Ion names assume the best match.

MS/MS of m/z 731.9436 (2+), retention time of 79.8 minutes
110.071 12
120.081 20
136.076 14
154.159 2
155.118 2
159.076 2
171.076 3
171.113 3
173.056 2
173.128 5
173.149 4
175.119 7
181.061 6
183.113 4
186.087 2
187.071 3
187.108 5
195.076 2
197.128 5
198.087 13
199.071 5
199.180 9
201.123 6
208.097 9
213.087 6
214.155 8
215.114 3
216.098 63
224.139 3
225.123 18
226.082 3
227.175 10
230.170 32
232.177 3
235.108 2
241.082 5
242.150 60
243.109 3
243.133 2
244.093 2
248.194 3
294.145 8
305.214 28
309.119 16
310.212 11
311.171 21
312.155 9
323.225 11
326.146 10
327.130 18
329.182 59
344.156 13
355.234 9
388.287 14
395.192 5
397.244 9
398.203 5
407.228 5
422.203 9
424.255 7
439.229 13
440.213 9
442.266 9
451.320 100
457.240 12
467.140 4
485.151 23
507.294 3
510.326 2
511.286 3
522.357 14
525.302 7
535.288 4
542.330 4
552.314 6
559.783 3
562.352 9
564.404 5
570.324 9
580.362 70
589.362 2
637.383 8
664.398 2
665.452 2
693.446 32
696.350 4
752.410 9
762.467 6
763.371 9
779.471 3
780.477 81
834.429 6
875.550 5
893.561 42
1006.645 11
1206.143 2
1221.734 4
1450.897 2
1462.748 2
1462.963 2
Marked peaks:
451.320,y1 +K(tmtpro)
580.362,y2 +E
693.446,y3 +I
780.477,y4 +S
893.561,y5 +L
1006.645,y6 +L
1221.734,y8 +SQ
242.150,b2 +LQ
329.182,b3 +S
457.240,b4 +Q
570.324,b5 +L
562.352,y2-H2O
762.467,y4-H2O
875.550,y5-H2O
224.139,b2-H2O
225.123,b2-NH3
311.171,b3-H2O
312.155,b3-NH3
439.229,b4-H2O
440.213,b4-NH3
552.314,b5-H2O
214.155,a2
542.330,a5
173.128,int. LS-CO
183.113,int. LS-H2O
198.087,int. QS-H2O
199.180,int. LL-CO
201.123,int. LS
216.098,int. QS
227.175,int. LL
243.133,int. IE
326.146,int. QSQ-H2O
344.156,int. QSQ
355.234,int. QLL
442.266,int. SQLL
305.214,tag ion
Candidate: LQSQLLSIEK(tmtpro), likely, 75%; alternatively LQSQLLSLEK(tmtpro), long shot, 25%
Precursor neutral mass: 1461.873 Da

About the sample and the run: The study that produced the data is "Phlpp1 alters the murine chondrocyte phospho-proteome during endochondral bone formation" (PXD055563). The sample was obtained from Mus musculus. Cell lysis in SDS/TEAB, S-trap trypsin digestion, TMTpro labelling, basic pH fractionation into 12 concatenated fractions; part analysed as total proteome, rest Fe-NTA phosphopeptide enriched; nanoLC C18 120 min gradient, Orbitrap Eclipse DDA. The sample: material: chondrocytes; extract: total protein (unenriched); fraction: 04. Protease used: trypsin.